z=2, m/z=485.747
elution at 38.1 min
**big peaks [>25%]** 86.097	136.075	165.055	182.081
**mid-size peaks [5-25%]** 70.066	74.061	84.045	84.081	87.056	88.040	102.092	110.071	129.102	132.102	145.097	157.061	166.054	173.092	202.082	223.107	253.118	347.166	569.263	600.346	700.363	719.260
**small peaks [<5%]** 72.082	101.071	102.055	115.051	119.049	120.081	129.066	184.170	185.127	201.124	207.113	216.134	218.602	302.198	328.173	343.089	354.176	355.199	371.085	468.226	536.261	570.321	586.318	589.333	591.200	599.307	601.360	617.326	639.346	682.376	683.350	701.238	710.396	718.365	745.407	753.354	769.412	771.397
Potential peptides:
  NSSKSITAY, 99%
Mods: none | Formula: C41H67N11O16 | Bond coverage: 5 of 8 | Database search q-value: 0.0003 | Source protein: Zinc finger MYM-type protein 1 (ZMYM1, Q5SVZ6) | Neutral mass: 969.479 Da | Stretches of unproven order: N1-S2, K4-I6
Annotation: y1 at 182.081; y2 at 253.118; y6 at 682.376; y7 at 769.412; b2 at 202.082; b6 at 617.326; b7 at 718.365; b7-H2O at 700.363; b8-H2O at 771.397; a1 at 87.056; a6 at 589.333; TA-CO internal at 145.097; TA internal at 173.092; SI internal at 201.124; SK internal at 216.134; imm. T at 74.061; imm. K-NH3 at 84.081; imm. L/I at 86.097; imm. Y at 136.075

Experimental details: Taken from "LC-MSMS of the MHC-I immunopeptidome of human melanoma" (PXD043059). The sample originates from Homo sapiens. Digestion protocol: none (no protease). The mass spectrometer was orbitrap.